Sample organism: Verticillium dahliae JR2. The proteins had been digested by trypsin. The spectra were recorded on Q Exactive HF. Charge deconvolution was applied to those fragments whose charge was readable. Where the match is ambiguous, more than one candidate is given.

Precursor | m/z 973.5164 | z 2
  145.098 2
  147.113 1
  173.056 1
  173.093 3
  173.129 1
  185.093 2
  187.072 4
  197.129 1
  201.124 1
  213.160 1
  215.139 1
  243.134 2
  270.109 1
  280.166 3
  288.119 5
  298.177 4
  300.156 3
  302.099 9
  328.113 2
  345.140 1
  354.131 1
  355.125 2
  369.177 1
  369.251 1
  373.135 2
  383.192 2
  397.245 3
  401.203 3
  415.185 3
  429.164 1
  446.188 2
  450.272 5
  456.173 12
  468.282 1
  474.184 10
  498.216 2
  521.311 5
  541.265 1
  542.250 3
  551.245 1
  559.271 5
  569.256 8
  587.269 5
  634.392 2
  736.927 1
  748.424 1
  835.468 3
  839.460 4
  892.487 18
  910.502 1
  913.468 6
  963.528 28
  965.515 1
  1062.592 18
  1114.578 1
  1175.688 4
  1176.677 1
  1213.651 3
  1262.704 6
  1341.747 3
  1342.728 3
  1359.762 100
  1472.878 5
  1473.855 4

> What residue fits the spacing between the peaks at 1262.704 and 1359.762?
Gap 97.058: proline (P), residue mass 97.053.

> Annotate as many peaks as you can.
ion	m/z
a_2	145.098
y_1	147.113
internal-DG	173.056
b_2	173.093
internal-SL-CO	173.129
internal-PS	185.093
internal-AD	187.072
internal-SL	201.124
internal-LV	213.160
internal-EL-CO	215.139
internal-EL	243.134
b_3-H2O	270.109
internal-LPS-H2O	280.166
b_3	288.119
internal-LPS	298.177
internal-GEL	300.156
internal-DGE	302.099
b_4	345.140
internal-ADGE	373.135
internal-PSLV	397.245
internal-DGEL	415.185
a_5	446.188
y_4	450.272
b_5-H2O	456.173
internal-PSLVA	468.282
b_5	474.184
y_5	521.311
a_6	559.271
b_6-H2O	569.256
b_6	587.269
y_6	634.392
y_15²⁺	736.927
y_8	835.468
y_9	892.487
y_10	963.528
y_11	1062.592
y_12	1175.688
y_13	1262.704
y_14-H2O	1341.747
y_14-NH3	1342.728
y_14	1359.762

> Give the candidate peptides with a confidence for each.
TADGELPSLVAGSNIAGFVK
Probability: 99%

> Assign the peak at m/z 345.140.
m/z 345.140 is identified as b_4, representing the first 4 residues (TADG), charge 1+.

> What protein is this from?
Glutamate dehydrogenase (BJF96_g5908, A0A2J8CWT2), residues 420 to 439.